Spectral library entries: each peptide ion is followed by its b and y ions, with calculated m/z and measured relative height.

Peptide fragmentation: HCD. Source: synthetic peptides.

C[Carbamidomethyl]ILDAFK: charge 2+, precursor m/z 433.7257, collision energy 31
#1 147.113/40 y1
#2 274.122/23 b2
#3 294.181/21 y2
#4 297.168/3 y5^2+
#5 353.710/1 y6^2+
#6 365.218/27 y3
#7 387.206/2 b3
#8 480.245/29 y4
#9 502.233/3 b4
#10 573.270/2 b5
#11 593.329/100 y5
#12 706.413/14 y6
#13 720.339/1 b6

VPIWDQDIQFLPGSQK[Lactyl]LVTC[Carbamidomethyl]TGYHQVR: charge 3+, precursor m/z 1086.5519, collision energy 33
#1 175.119/54 y1
#2 197.128/61 b2
#3 274.187/21 y2
#4 310.213/17 b3
#5 402.246/44 y3
#6 430.722/9 y7^2+
#7 496.292/17 b4
#8 510.738/6 y8^2+
#9 539.305/46 y4
#10 611.319/30 b5
#11 702.368/17 y5
#12 739.377/15 b6
#13 759.390/73 y6
#14 854.404/100 b7
#15 860.437/77 y7
#16 962.994/8 b16^2+
#17 967.488/55 b8
#18 1095.547/95 b9
#19 1242.615/67 b10
#20 1355.699/67 b11
#21 1805.896/8 y15

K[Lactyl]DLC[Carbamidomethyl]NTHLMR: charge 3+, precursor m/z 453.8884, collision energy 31
#1 175.119/83 y1
#2 210.125/1 y3^2+
#3 278.655/34 y4^2+
#4 295.136/1 b4^2+
#5 306.159/68 y2
#6 316.150/80 b2
#7 329.179/19 y5^2+
#8 386.200/19 y6^2+
#9 419.243/100 y3
#10 429.234/38 b3
#11 471.211/1 b7^2+
#12 556.302/78 y4
#13 657.350/40 y5
#14 771.393/80 y6

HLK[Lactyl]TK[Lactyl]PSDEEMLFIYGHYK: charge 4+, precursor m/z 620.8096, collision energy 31
#1 147.113/20 y1
#2 251.150/50 b2
#3 310.176/29 y2
#4 351.185/1 b8^3+
#5 376.719/7 b5^2+
#6 390.706/6 y6^2+
#7 391.204/2 y9^3+
#8 425.245/6 b6^2+
#9 437.214/1 b10^3+
#10 447.235/18 y3
#11 451.266/45 b3
#12 464.240/3 y7^2+
#13 468.761/6 b7^2+
#14 477.232/1 y11^3+
#15 504.257/35 y4
#16 520.782/2 y8^2+
#17 552.314/46 b4
#18 590.796/6 b9^2+
#19 605.306/1 b14^3+
#20 650.823/3 y10^2+
#21 655.317/9 b10^2+
#22 667.320/100 y5
#23 715.345/5 y11^2+
#24 752.430/58 b5
#25 772.858/3 y12^2+
#26 780.404/52 y6
#27 816.374/7 y13^2+
#28 864.901/67 y14^2+
#29 927.472/51 y7
#30 936.515/1 b7
#31 1040.556/27 y8
#32 1051.542/1 b8
#33 1171.597/28 y9
#34 1180.584/4 b9
#35 1300.639/5 y10
#36 1309.627/1 b10
#37 1429.682/6 y11
#38 1440.667/1 b11
#39 1544.709/5 y12
#40 1631.741/8 y13

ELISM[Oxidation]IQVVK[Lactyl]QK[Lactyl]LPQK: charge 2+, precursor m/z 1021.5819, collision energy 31
#1 147.113/35 y1
#2 243.134/32 b2
#3 275.171/3 y2
#4 356.218/3 b3
#5 372.224/100 y3
#6 443.250/25 b4
#7 485.308/21 y4
#8 590.285/25 b5
#9 606.372/8 y9^2+
#10 685.424/15 y5
#11 779.431/4 b12^2+
#12 813.483/16 y6
#13 831.428/9 b7
#14 843.977/6 y13^2+
#15 948.529/5 b15^2+
#16 1013.599/42 y7
#17 1029.565/5 b9
#18 1112.667/32 y8
#19 1211.736/9 y9
#20 1339.794/16 y10
#21 1599.914/7 y12

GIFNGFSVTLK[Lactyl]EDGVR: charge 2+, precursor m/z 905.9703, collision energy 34
#1 171.113/13 b2
#2 175.119/42 y1
#3 274.187/3 y2
#4 318.181/5 b3
#5 331.209/61 y3
#6 446.236/12 y4
#7 575.278/18 y5
#8 775.394/42 y6
#9 888.479/34 y7
#10 989.526/100 y8
#11 1036.546/2 b10
#12 1088.595/40 y9
#13 1175.627/88 y10
#14 1322.695/33 y11
#15 1379.717/24 y12

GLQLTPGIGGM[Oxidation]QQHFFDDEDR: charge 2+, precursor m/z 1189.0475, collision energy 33
#1 171.113/30 b2
#2 175.119/42 y1
#3 290.146/17 y2
#4 299.171/100 b3
#5 412.255/20 b4
#6 419.188/35 y3
#7 513.303/20 b5
#8 534.215/44 y4
#9 649.242/22 y5
#10 780.461/5 b8
#11 796.311/28 y6
#12 799.320/9 y13^2+
#13 855.862/5 y14^2+
#14 884.373/3 y15^2+
#15 932.900/36 y16^2+
#16 943.379/33 y7
#17 983.423/3 y17^2+
#18 1080.438/40 y8
#19 1208.497/6 y9
#20 1336.555/4 y10
#21 1597.634/11 y13
#22 1864.792/18 y16

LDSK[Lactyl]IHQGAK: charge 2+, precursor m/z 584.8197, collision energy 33
#1 147.113/21 y1
#2 229.118/38 b2
#3 275.171/27 y3
#4 403.230/52 y4
#5 470.764/69 y8^2+
#6 528.278/72 y9^2+
#7 540.289/100 y5
#8 653.373/57 y6
#9 766.409/23 b6
#10 940.521/85 y8
#11 1055.548/42 y9